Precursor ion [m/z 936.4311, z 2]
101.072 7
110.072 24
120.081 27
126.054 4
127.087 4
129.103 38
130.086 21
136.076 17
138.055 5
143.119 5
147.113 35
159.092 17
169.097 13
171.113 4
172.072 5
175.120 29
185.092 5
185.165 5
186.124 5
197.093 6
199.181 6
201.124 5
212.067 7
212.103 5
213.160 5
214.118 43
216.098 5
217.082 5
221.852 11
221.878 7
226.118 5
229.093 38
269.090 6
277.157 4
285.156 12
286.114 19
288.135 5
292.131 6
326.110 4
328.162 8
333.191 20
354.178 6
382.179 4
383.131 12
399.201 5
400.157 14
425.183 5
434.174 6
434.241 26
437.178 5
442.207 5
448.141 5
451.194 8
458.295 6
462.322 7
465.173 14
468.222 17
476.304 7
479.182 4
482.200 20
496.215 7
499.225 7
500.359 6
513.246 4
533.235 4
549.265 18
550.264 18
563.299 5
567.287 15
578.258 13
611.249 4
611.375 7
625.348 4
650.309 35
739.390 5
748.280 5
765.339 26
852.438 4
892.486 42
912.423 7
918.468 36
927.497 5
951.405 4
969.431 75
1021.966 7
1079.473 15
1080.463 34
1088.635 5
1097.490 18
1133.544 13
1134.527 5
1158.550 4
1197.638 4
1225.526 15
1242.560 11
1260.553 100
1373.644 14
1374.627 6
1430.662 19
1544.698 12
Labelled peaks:
mz,ion
147.113,y(1)
333.191,y(2)
434.241,y(3)
549.265,y(4)
650.309,y(5)
765.339,y(6)
969.431,y(8)
1097.490,y(9)
1260.553,y(10)
1373.644,y(11)
1430.662,y(12)
1544.698,y(13)
214.118,b(2)
328.162,b(3)
442.207,b(4)
499.225,b(5)
129.103,y(1)-H2O
130.086,y(1)-NH3
1079.473,y(9)-H2O
1080.463,y(9)-NH3
197.093,b(2)-NH3
425.183,b(4)-NH3
482.200,b(5)-NH3
186.124,a(2)
143.119,int(GI-CO)
171.113,int(GI)
172.072,int(NG)
217.082,int(DT)
229.093,int(NN)
277.157,int(IY)
285.156,int(NGI)
286.114,int(NNG)
288.135,int(TW)
292.131,int(YQ)
399.201,int(NNGI)
400.157,int(NNNG)
101.072,imm. Q
120.081,imm. F
136.076,imm. Y
159.092,imm. W
First choice: VNNNGIYQGFDTDTWK
Confidence in the match: 0.99
Alternatives: none found
Theoretical neutral mass: 1870.8486 Da
Share of listed intensity explained: 60%
Backbone bonds with an ion: 13 of 15
Organism: Homo sapiens
Order taken from the database: V1-N2, G9-F10

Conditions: The sample derives from Homo sapiens. Experimental condition: material: liver tissue; method: LC-MS/MS, Q Exactive HF. Fragmented by HCD.